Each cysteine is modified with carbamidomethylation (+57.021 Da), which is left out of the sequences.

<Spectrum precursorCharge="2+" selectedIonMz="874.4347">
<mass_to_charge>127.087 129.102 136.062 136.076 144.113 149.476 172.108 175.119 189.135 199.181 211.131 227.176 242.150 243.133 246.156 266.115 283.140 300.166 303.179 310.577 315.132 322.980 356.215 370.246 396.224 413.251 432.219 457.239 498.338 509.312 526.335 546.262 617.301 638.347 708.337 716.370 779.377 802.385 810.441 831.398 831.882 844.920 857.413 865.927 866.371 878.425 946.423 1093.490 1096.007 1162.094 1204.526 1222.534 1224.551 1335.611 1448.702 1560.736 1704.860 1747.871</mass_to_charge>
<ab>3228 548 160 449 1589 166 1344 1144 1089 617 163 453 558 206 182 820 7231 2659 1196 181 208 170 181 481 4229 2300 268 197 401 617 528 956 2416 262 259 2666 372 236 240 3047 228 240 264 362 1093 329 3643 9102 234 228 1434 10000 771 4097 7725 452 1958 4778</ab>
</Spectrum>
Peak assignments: 144.11 (a1), 175.12 (y1), 199.18 (internal LL-CO), 227.18 (internal LL), 242.15 (internal QL), 243.13 (internal LE), 283.14 (b2-NH3), 300.17 (b2), 303.18 (y2), 315.13 (internal ANE), 356.22 (internal LLE), 396.22 (b3-NH3), 413.25 (b3), 432.22 (y3), 498.34 (a4), 509.31 (b4-NH3), 526.34 (b4), 546.26 (y4), 617.30 (y5), 638.35 (b5-NH3), 716.37 (y6), 831.40 (y7), 865.93 (prec-NH3++), 946.42 (y8), 1093.49 (y9), 1204.53 (y10-H2O), 1222.53 (y10), 1335.61 (y11), 1448.70 (y12), 1747.87 (prec)
Putative IDs:
* K(carb)QLLEFDDVANEQR	probable
Modified residues: carbamylation on K1
Explained intensity: 82%
Cleavages seen: 12 of 13
From protein: Protein translocase subunit SecA (secA, Q9LCT3)
Location: 643-656
Species: Pseudomonas aeruginosa
Measured neutral mass: 1746.855 Da

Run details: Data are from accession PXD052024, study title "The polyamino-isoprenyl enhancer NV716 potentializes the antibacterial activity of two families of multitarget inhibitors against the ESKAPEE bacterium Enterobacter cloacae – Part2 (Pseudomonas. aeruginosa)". organism=Pseudomonas aeruginosa BWHPSA046. Experimental condition: strain: PAO1; material: total cell lysate; extract: streptavidin enrichment of desthiobiotin-clicked proteins. Protein digestion was performed with trypsin. The peptides were measured on Q Exactive Plus. Note that fragments of known charge are reported as if singly charged.